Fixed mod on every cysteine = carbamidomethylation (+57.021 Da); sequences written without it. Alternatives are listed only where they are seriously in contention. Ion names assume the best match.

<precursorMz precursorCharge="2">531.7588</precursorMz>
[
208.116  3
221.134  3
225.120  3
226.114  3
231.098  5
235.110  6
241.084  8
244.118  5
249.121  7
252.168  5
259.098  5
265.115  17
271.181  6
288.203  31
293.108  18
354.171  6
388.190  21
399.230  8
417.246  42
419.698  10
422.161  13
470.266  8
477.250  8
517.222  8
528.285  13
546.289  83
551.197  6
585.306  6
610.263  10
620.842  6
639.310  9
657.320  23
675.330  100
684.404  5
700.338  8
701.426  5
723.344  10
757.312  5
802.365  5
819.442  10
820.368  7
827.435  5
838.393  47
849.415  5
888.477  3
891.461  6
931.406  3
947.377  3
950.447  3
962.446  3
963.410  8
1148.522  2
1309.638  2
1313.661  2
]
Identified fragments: y2 at 288.20, y3 at 417.25, y4 at 546.29, y5 at 675.33, y6 at 838.39, y6(2+) at 419.70, b2 at 225.12, b3 at 388.19, b4 at 517.22, y2-17 at 271.18, y3-18 at 399.23, y4-18 at 528.29, y5-18 at 657.32, b6-18 at 757.31, int YEEE at 551.20
Proposed peptide: (pyro)-QIYEEELR, probability 60% / (pyro)-QLYEEEIR, probability 35%
Measured neutral mass: 1061.503 Da

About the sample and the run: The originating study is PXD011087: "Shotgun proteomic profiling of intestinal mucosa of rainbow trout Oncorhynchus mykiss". In terms of species, the sample is from Oncorhynchus mykiss. Conditions of this sample: material: posterior intestinal mucosa; treatment: Yersinia ruckeri biotype 2 (A7959-11) bath exposure; time: 3 days post exposure; extract: FASP tryptic digest. Proteolysis was carried out with trypsin. The experiment used TripleTOF 5600 as its mass spectrometer.